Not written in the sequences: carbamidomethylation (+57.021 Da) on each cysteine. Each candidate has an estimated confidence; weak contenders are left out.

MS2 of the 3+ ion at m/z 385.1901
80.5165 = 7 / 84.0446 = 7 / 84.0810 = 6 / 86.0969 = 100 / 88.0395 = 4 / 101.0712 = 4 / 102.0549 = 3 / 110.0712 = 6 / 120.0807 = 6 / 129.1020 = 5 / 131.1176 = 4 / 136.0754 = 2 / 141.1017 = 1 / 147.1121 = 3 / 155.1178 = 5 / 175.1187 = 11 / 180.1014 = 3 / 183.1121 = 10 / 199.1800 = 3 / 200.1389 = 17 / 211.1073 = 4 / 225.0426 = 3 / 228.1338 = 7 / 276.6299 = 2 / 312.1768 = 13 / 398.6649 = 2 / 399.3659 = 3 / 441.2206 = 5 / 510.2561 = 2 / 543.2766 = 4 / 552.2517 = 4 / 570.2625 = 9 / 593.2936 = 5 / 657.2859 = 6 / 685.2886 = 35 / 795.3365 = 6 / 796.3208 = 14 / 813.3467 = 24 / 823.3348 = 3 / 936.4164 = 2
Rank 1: INLQDEEHR
Assignment confidence: high, 99%
Mods: none
Elemental formula: C47H76N16O18
Theoretical neutral mass: 1152.5523 Da
Explained intensity: 77%
Bond coverage: 7 of 8
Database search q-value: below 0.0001
From protein: Putative vacuolar protein sorting 26, vps26 (A0A3Q0KV94)
Residues: 15-23
Organism: Schistosoma mansoni
Precursor neutral mass: 1152.548 Da
Residues whose order the peaks leave open: I1-N2
Assigned peaks: Imm-E-H2O 84.04; Imm-L/I 86.10; Imm-D 88.04; Imm-Q 101.07; Imm-E 102.05; Imm-H 110.07; y1+ 175.12; a2+ 200.14; b2-NH3+ 211.11; b2+ 228.13; y4-H2O++ 276.63; y2+ 312.18; y6-NH3++ 398.66; y3+ 441.22; y4-H2O+ 552.25; y4+ 570.26; y5+ 685.29; y6-H2O+ 795.34; y6-NH3+ 796.32; y6+ 813.35

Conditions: Sampled organism(s): Schistosoma mansoni. Digestion of the proteins employed trypsin. Spectra were acquired on Q Exactive HF.